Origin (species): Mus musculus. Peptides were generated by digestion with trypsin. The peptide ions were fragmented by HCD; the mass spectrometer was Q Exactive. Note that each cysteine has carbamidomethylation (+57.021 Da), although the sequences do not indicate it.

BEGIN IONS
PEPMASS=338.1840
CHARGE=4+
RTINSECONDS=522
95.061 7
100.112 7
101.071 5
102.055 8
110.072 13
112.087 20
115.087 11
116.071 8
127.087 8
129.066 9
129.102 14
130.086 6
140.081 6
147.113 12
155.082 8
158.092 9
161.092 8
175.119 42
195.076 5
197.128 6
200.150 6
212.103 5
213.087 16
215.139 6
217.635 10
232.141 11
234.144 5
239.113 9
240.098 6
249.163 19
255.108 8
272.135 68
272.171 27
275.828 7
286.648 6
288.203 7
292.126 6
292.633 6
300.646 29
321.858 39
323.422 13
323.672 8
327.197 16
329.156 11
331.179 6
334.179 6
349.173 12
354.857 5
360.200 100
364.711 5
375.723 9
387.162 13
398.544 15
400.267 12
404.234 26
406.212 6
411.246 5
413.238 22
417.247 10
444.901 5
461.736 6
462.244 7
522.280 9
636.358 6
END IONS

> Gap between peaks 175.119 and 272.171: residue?
The gap amounts to 97.052; the matching residue is proline (P) at residue mass 97.053.

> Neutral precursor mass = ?
Evaluating 4 × (m/z − 1.00728) gives 1348.707 Da.

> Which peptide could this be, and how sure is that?
- RDDRGPPQRPR, probability 99%

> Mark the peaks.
[(101.071, "immonium Q"), (112.087, "immonium R-NH3"), (127.087, "int GP-CO"), (155.082, "int GP"), (158.092, "y1-NH3+"), (175.119, "y1+"), (255.108, "b2-NH3+"), (272.135, "b2+"), (272.171, "y2+"), (300.646, "b5++"), (321.858, "y8+++"), (327.197, "y5++"), (329.156, "int DRG"), (349.173, "b6++"), (360.200, "y9+++"), (375.723, "y6++"), (387.162, "b3+"), (398.544, "y10+++"), (404.234, "y7++"), (411.246, "y3-NH3+"), (636.358, "y5-NH3+")]

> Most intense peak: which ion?
m/z 360.200 is assigned as y9+++, that is, the last 9 residues (DRGPPQRPR), charge 3+.

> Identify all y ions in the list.
y1, y2, y5, y6, y7, y8, y9 and y10.

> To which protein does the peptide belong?
Eukaryotic translation initiation factor 4B (Eif4b, Q8BGD9), residues 323 to 333.

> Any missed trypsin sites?
Yes: after R1 and R4 (2 in all).